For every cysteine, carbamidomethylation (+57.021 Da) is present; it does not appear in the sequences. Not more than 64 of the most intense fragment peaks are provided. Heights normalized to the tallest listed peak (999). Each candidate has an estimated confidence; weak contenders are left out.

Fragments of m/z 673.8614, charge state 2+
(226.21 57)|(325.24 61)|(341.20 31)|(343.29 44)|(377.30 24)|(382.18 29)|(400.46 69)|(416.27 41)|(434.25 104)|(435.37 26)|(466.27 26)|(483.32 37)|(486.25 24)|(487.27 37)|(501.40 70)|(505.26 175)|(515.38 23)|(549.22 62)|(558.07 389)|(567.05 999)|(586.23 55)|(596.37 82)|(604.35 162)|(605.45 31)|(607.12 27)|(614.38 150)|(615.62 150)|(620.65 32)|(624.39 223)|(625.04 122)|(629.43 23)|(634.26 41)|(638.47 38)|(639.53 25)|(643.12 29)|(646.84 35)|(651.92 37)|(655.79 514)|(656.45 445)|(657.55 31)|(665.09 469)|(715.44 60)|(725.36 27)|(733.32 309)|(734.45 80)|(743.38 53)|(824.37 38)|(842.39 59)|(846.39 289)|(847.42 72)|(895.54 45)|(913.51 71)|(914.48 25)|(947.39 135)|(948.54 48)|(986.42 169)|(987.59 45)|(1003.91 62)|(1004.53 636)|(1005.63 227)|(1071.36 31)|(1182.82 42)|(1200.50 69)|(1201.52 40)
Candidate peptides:
  VDKGTIEVAGTEK, 99%
PTMs: none
Matched intensity: 65%
Backbone bonds with an ion: 11 of 12
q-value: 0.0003
Protein match: Fructose-bisphosphate aldolase 1, cytoplasmic (FBA1, P17784)
Location: 104-116
Protein's organism: Oryza sativa
Measured neutral mass: 1345.708 Da
Residues whose order the peaks leave open: T11-E12
Matched peaks:
- 325.24: b3-H2O
- 343.29: b3
- 377.30: y3
- 382.18: b4-H2O
- 416.27: y4-H2O
- 434.25: y4
- 435.37: y4 13C
- 483.32: b5-H2O
- 487.27: y5-H2O
- 501.40: b5
- 505.26: y5
- 567.05: y11²⁺
- 596.37: b6-H2O
- 604.35: y6
- 605.45: y6 13C
- 614.38: b6
- 624.39: y12²⁺
- 665.09: p-H2O²⁺
- 725.36: b7-H2O
- 733.32: y7
- 734.45: y7 13C
- 743.38: b7
- 824.37: b8-H2O
- 842.39: b8
- 846.39: y8
- 847.42: y8 13C
- 895.54: b9-H2O
- 913.51: b9
- 914.48: b9 13C
- 947.39: y9
- 948.54: y9 13C
- 1004.53: y10
- 1005.63: y10 13C
- 1200.50: b12
- 1201.52: b12 13C

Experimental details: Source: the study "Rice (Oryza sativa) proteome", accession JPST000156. The specimen is from Oryza sativa. Sample conditions: material: undifferentiated cultured cells; extract: tryptic digest. Digestion of the proteins employed trypsin. Acquisition was done on LTQ Orbitrap. Fragment tolerance: 0.5 m/z.